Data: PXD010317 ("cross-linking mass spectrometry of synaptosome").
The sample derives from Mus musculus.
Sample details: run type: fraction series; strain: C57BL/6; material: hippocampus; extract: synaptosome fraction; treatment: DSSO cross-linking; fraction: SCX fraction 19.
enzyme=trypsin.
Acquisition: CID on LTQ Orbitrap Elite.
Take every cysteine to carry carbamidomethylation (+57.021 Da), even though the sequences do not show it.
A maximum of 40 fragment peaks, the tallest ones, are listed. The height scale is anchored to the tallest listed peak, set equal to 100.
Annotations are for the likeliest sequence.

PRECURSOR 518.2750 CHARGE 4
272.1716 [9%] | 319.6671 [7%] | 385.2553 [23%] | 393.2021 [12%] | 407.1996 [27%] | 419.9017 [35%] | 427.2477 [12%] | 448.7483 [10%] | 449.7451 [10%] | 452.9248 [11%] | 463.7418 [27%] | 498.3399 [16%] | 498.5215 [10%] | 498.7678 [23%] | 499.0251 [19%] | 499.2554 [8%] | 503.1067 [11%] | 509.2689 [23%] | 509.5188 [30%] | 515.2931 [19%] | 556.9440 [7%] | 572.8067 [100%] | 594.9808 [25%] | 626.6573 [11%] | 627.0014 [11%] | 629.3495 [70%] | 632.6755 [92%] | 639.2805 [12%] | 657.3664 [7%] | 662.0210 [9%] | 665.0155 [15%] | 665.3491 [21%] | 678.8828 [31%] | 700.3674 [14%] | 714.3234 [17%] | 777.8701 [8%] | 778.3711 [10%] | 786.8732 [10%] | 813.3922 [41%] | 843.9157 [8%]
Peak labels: y10(2+) at 572.8067, y17(3+) at 632.6755, y11(2+) at 629.3495, b8 at 813.3922, y11(3+) at 419.9017, y12(2+) at 678.8828, b8(2+) at 407.1996, b9(2+) at 463.7418, y16(3+) at 594.9808, y3 at 385.2553, y9(2+) at 515.2931, b7 at 714.3234, y4 at 498.3399, y12(3+) at 452.9248, b15(2+) at 786.8732, b15-H2O(2+) isotope at 778.3711, y2 at 272.1716, b15-H2O(2+) at 777.8701
Proposed peptide: SSLSHAMVIDSRNSSILPR (prob. 0.99)
Chemical formula: C86H148N28O29S
Precursor error: +1.0 ppm
Share of listed intensity explained: 66%
Bond coverage: 9 of 18
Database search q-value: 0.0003
From protein: Sorting and assembly machinery component 50 homolog (Samm50, Q8BGH2)
Protein positions: 256-274